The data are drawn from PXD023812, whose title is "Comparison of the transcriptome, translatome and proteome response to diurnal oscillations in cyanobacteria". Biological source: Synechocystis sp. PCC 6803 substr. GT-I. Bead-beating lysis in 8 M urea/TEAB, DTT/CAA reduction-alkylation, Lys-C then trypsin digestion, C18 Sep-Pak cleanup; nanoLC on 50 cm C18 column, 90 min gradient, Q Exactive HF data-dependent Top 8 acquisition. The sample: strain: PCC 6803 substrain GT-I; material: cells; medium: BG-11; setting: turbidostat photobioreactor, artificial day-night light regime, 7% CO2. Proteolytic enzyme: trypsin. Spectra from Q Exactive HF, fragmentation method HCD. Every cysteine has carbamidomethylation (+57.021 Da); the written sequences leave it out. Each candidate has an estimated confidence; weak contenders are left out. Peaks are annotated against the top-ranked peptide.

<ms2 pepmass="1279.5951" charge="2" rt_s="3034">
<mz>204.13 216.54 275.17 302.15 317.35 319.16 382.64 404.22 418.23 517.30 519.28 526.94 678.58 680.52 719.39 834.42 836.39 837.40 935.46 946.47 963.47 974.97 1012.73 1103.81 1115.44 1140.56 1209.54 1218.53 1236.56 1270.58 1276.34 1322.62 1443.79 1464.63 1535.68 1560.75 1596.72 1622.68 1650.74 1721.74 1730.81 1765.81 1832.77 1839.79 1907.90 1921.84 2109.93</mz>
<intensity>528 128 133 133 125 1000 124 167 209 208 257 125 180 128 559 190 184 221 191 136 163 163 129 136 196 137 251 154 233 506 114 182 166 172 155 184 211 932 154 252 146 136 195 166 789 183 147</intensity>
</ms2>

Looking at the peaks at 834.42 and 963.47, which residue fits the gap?
The gap equals 129.05 and corresponds to glutamate (E), which has a residue mass of 129.04.

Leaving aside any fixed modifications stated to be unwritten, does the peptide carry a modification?
Affirmative: deamidation on N17 and deamidation on N22.

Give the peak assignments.
319.16 -> y3; 719.39 -> y7; 204.13 -> y2; 1270.58 -> precursor-H2O^2; 519.28 -> y5; 1209.54 -> b11; 1236.56 -> y12; 418.23 -> y4; 834.42 -> y8; 1322.62 -> b12; 1839.79 -> b17; 963.47 -> y9; 974.97 -> y19^2; 1218.53 -> y12-H2O; 1650.74 -> y16; 1140.56 -> y22^2; 946.47 -> y18^2

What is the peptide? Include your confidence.
YDSMLGKLDADISADEN(deam)SITVN(deam)GK (high)